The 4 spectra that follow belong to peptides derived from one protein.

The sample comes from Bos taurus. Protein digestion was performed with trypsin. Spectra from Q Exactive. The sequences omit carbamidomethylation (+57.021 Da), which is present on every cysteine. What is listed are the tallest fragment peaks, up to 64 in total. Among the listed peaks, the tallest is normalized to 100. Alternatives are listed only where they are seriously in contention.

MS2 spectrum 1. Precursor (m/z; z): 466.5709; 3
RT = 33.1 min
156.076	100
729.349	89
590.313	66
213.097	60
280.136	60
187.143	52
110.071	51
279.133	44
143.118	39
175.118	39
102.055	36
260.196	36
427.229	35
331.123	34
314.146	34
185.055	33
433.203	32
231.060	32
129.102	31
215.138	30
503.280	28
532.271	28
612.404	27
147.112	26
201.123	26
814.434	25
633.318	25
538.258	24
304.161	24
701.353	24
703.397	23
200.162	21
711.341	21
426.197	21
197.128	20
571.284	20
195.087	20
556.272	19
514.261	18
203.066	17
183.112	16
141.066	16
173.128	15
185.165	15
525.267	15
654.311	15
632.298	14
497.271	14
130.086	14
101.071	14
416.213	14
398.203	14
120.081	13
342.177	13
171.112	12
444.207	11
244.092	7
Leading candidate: VREEGTGLELTGH
Estimated confidence: 0.99
Assignments:
| m/z | ion |
|---|---|
| 102.055 | imm E |
| 110.071 | imm H |
| 120.081 | b2-17^2 |
| 156.076 | y1 |
| 195.087 | y2-18 |
| 213.097 | y2 |
| 314.146 | y3 |
| 427.229 | y4 |
| 514.261 | b4 |
| 538.258 | y5-18 |
| 556.272 | y5 |
| 571.284 | b5 |
| 701.353 | a7 |
| 711.341 | b7-18 |
| 729.349 | b7 |

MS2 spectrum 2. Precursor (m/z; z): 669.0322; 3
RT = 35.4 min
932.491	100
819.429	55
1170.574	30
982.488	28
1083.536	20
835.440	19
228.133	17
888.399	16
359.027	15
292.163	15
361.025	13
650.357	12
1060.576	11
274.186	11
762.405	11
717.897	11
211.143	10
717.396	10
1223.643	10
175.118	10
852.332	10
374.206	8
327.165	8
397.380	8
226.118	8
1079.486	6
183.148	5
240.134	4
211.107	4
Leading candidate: VQTDKPIYKPGQTVQFR
Estimated confidence: 0.99
Assignments:
| m/z | ion |
|---|---|
| 175.118 | y1 |
| 211.107 | b2-17 |
| 228.133 | b2 |
| 374.206 | int. PIY |
| 650.357 | y5 |
| 717.396 | y12^2 |
| 717.897 | y12^2+i |
| 835.440 | y7 |
| 932.491 | y8 |
| 1060.576 | y9 |
| 1223.643 | y10 |

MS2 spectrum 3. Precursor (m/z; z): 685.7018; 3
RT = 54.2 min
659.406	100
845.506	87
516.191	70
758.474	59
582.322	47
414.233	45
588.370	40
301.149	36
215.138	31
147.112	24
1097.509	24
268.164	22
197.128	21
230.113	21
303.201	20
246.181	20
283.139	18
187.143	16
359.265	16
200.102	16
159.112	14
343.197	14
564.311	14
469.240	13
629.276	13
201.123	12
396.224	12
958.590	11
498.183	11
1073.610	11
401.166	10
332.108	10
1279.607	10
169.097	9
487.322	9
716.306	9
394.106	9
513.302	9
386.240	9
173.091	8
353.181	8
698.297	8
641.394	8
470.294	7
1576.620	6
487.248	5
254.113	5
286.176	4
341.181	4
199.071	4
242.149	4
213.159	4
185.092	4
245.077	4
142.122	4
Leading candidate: LTAQPAPSSEDLSVATQIVK
Estimated confidence: 0.99
Assignments:
| m/z | ion |
|---|---|
| 147.112 | y1 |
| 169.097 | int. PA |
| 173.091 | int. TA |
| 185.092 | int. PS |
| 187.143 | a2 |
| 197.128 | b2-18 |
| 200.102 | int. AQ |
| 201.123 | int. LS |
| 213.159 | int. IV |
| 215.138 | b2 |
| 230.113 | int. TQ |
| 242.149 | int. QI |
| 245.077 | int. ED |
| 246.181 | y2 |
| 268.164 | b3-18 |
| 283.139 | int. TAQ-18 |
| 286.176 | b3 |
| 301.149 | int. TAQ |
| 332.108 | int. SED |
| 343.197 | int. TQI |
| 353.181 | int. PAPS |
| 359.265 | y3 |
| 386.240 | a4 |
| 396.224 | b4-18 |
| 401.166 | int. PSSE |
| 414.233 | b4 |
| 470.294 | y4-17 |
| 487.322 | y4 |
| 516.191 | int. PSSED |
| 564.311 | b6-18 |
| 582.322 | b6 |
| 588.370 | y5 |
| 629.276 | int. PSSEDL |
| 641.394 | y6-18 |
| 659.406 | y6 |
| 758.474 | y7 |
| 845.506 | y8 |
| 958.590 | y9 |
| 1073.610 | y10 |
| 1097.509 | b11 |
| 1279.607 | b13-18 |

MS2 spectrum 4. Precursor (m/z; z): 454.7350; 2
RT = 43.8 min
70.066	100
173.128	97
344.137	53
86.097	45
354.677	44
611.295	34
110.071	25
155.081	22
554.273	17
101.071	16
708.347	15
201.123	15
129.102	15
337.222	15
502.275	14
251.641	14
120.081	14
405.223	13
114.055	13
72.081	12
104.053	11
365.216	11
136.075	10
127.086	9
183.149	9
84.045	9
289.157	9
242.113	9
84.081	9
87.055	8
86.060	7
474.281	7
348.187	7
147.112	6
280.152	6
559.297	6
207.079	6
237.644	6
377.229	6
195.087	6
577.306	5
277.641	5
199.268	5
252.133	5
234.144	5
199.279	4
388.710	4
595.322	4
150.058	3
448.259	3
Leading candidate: SLPGPIHGM
Estimated confidence: 0.99
Assignments:
| m/z | ion |
|---|---|
| 70.066 | imm P |
| 86.097 | imm L/I |
| 104.053 | imm M |
| 110.071 | imm H |
| 127.086 | int. PG-28 |
| 150.058 | y1 |
| 155.081 | int. PG |
| 173.128 | a2 |
| 195.087 | int. HG |
| 201.123 | b2 |
| 207.079 | y2 |
| 252.133 | int. PGP |
| 277.641 | y5^2 |
| 344.137 | y3 |
| 354.677 | y7^2 |
| 365.216 | int. LPGP |
| 405.223 | int. GPIH |
| 502.275 | int. PGPIH |
| 554.273 | y5 |
| 559.297 | int. PGPIHG |
| 611.295 | y6 |
| 708.347 | y7 |

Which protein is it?
Pregnancy zone protein (LOC506828, F1MJK3).

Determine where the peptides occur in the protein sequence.
VQTDKPIYKPGQTVQFR (126-142), VREEGTGLELTGH (322-334), SLPGPIHGM (708-716), LTAQPAPSSEDLSVATQIVK (1231-1250).

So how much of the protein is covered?
Residue count: 59 covered of 1491 total (4%).